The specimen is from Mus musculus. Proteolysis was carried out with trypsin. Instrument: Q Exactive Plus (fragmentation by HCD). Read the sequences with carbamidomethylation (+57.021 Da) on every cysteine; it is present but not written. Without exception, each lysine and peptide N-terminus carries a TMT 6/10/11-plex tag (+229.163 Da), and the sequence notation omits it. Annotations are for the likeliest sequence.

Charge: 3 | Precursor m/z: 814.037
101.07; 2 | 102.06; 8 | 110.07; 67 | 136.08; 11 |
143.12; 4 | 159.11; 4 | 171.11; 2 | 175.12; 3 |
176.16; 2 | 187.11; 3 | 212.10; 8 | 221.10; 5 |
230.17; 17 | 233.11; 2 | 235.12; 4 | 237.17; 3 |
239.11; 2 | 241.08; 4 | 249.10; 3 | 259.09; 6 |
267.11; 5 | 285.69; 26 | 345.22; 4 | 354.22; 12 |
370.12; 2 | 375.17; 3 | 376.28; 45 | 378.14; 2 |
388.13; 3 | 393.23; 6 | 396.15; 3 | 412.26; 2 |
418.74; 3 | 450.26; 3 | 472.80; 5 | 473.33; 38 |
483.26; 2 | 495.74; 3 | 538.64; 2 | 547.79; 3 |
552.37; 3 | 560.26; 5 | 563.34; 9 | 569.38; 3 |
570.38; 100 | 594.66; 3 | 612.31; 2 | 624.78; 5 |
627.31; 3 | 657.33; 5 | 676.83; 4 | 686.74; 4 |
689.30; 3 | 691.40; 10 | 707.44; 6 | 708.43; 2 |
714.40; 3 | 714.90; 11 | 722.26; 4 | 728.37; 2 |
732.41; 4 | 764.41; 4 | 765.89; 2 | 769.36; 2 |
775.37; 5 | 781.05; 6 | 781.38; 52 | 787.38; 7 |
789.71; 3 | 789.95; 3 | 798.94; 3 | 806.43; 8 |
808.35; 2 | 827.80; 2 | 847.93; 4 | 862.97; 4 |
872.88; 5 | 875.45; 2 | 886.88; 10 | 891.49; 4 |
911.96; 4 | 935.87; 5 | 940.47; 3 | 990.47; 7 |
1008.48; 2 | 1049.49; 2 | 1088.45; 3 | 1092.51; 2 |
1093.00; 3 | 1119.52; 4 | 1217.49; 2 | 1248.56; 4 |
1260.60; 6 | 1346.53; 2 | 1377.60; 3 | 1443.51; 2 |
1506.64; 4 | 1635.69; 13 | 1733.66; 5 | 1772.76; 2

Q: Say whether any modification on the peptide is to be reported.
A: Affirmative: phosphorylation on S6.

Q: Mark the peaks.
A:
376.28,y(1) +K
473.33,y(2) +P
237.17,y(2)^2+
570.38,y(3) +P
285.69,y(3)^2+
707.44,y(4) +H
354.22,y(4)^2+
418.74,y(5)^2+ +E
547.79,y(7)^2+ +EE
612.31,y(8)^2+ +E
676.83,y(9)^2+ +E
393.23,b(1) +Y
450.26,b(2) +G
563.34,b(3) +L
691.40,b(4) +Q
806.43,b(5) +D
1088.45,b(7) +S[+79.9663]D
1217.49,b(8) +E
1346.53,b(9) +E
1733.66,b(12) +EEE
935.87,b(13)^2+ +H
552.37,y(3)-18
875.45,b(6)-98
990.47,b(7)-98
1119.52,b(8)-98
1248.56,b(9)-98
1377.60,b(10)-98
1506.64,b(11)-98
1635.69,b(12)-98
1772.76,b(13)-98
886.88,b(13)-98^2+
781.38,p-98^3+
143.12,int. GL-28
171.11,int. GL
235.12,int. HP
239.11,int. EH-28
241.08,int. EE-18
249.10,int. EH-18
259.09,int. EE
267.11,int. EH
370.12,int. EEE-18
378.14,int. EEH-18
388.13,int. EEE
396.15,int. EEH
101.07,Q immonium
102.06,E immonium
110.07,H immonium
136.08,Y immonium
230.17,tag ion

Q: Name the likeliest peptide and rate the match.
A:
#1 YGLQDS[+79.9663]DEEEEEHPPK (99%)

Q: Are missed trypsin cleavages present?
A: No site was missed.